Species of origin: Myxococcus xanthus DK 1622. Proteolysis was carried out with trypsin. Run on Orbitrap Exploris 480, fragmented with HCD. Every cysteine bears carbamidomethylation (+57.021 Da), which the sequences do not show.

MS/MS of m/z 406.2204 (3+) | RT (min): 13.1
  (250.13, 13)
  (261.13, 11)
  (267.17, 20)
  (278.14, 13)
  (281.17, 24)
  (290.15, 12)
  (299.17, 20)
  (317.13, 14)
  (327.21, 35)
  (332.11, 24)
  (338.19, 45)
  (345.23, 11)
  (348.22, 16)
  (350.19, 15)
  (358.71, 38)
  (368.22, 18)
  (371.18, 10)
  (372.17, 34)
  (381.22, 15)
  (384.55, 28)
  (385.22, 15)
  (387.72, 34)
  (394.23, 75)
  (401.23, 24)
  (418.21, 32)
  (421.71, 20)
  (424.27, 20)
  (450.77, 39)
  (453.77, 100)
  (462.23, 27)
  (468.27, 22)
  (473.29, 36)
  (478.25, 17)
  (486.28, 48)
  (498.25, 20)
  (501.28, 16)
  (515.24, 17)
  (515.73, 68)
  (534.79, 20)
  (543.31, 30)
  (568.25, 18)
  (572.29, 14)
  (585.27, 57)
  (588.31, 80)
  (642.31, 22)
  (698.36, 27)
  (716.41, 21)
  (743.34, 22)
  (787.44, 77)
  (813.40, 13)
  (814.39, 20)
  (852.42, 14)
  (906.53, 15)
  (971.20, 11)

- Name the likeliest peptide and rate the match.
  MNAIAKDQIGR (prob. 99%)

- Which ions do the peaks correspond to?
  internal NAI (299.17), b3 (317.13), y3-H2O (327.21), y3 (345.23), y6-NH3^2 (350.19), y6^2 (358.71), y7-H2O^2 (385.22), y7^2 (394.23), y8^2 (450.77), y4 (473.29), y9^2 (486.28), y10-NH3^2 (534.79), y10^2 (543.31), y5 (588.31), y6 (716.41), y7 (787.44)

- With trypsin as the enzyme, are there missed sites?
  Uncut after K6; total 1.

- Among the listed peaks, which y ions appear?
  y3, y4, y5, y6, y7, y8, y9 and y10.

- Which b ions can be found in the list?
  b3.